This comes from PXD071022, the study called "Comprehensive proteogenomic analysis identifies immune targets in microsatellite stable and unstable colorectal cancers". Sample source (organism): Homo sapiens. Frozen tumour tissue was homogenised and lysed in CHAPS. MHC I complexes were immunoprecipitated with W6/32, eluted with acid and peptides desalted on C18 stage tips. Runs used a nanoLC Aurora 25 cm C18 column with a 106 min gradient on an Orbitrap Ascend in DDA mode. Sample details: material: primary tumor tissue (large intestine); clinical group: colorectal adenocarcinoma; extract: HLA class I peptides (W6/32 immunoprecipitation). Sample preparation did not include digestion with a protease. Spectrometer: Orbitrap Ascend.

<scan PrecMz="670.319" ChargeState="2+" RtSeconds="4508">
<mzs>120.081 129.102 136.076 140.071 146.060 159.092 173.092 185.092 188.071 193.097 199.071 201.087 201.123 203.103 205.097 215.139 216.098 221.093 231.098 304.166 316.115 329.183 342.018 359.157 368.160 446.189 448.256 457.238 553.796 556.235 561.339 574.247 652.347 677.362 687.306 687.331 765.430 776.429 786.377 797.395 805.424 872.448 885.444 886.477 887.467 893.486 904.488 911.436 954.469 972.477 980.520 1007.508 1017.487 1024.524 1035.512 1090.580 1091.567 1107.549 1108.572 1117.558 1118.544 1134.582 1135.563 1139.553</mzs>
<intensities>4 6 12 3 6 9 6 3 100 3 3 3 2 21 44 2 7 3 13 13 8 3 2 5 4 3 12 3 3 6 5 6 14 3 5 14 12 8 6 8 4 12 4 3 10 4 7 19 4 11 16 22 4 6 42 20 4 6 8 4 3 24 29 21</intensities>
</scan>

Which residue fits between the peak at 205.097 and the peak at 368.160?
Delta = 163.063; match: tyrosine (Y) (residue mass 163.063).

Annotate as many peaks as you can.
y1	205.10
y9	1139.55
y7	911.44
imm(Y)	136.08
b9	972.48
imm(W)	159.09
y6	797.40
b3	316.12
b7	786.38
a2	173.09
y8	1024.52
b8	885.44
y2	368.16
b9-18	954.47
b2	201.09

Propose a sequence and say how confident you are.
* AEDLNSRVSYW [0.99]
Another precursor seems to contribute: TEQSQIKGYVW, charge 2, m/z 669.84; its peaks: b2 231.10, y2 304.17, b3 359.16, b4 446.19, b5 574.25, y5 652.35, b6 687.33, y6 765.43, b8 872.45, y7 893.49, y8 980.52, b9 1035.51, b10 1134.58